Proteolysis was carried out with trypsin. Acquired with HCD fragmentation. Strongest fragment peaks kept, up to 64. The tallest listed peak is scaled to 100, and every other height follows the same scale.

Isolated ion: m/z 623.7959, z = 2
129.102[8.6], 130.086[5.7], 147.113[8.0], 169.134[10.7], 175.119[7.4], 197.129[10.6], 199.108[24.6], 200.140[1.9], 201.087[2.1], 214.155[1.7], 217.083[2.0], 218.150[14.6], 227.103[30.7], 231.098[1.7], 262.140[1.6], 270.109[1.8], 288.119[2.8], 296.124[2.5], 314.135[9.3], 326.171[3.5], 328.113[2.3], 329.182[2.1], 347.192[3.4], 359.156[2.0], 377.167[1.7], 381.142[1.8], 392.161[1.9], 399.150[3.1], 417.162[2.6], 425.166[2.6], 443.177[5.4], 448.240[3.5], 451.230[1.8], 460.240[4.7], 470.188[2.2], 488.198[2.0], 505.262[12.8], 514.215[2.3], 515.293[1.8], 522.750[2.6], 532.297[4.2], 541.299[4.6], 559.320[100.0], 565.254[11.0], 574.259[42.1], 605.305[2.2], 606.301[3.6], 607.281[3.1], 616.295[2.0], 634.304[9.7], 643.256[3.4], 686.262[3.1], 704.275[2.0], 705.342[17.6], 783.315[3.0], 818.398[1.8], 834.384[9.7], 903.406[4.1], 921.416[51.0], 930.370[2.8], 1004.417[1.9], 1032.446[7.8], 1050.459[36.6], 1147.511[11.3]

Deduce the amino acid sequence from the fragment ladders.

Converting the precursor at m/z 623.7959 (2+) to neutral mass gives 1245.577 Da.

Beginning at water plus a proton (19.018), read the y ions from the C-terminus:
y1 147.113: +128.095 = K
y2 218.150: +71.037 = A
y3 347.192: +129.042 = E
y4 448.240: +101.048 = T
y5 505.262: +57.022 = G
y6 634.304: +129.042 = E
y7 705.342: +71.038 = A
y8 834.384: +129.042 = E
y9 921.416: +87.032 = S
y10 1050.459: +129.043 = E
y11 1147.511: +97.052 = P
Step from the final y ion to the whole peptide (MH+): 99.07 = V

In the b series, reading runs from the N-terminus and begins at a proton (1.007):
b2 197.129: +196.122 = tentatively P + V, order unknown
b3 326.171: +129.042 = E

The matching sequence is VPESEAEGTEAK, which has a calculated mass of 1245.572 Da.

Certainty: very high
Identified fragments: y1-H2O+ (129.102); y1-NH3+ (130.086); y1+ (147.113); a2+ (169.134); b2+ (197.129); internal PE-CO (199.108); y2-H2O+ (200.140); internal EA (201.087); internal ES (217.083); y2+ (218.150); internal PE (227.103); internal TE (231.098); internal SEA-H2O (270.109); internal SEA (288.119); internal PES-H2O (296.124); internal PES (314.135); b3+ (326.171); y3-H2O+ (329.182); y3+ (347.192); internal AEGT (359.156); internal ESEA (417.162); internal PESE (443.177); y4+ (448.240); y5+ (505.262); internal PESEA (514.215); y11-H2O++ (565.254); y11++ (574.259); y6-H2O+ (616.295); y6+ (634.304); internal PESEAE (643.256); y7+ (705.342); y8+ (834.384); y9-H2O+ (903.406); y9+ (921.416); y10-H2O+ (1032.446); y10+ (1050.459); y11+ (1147.511)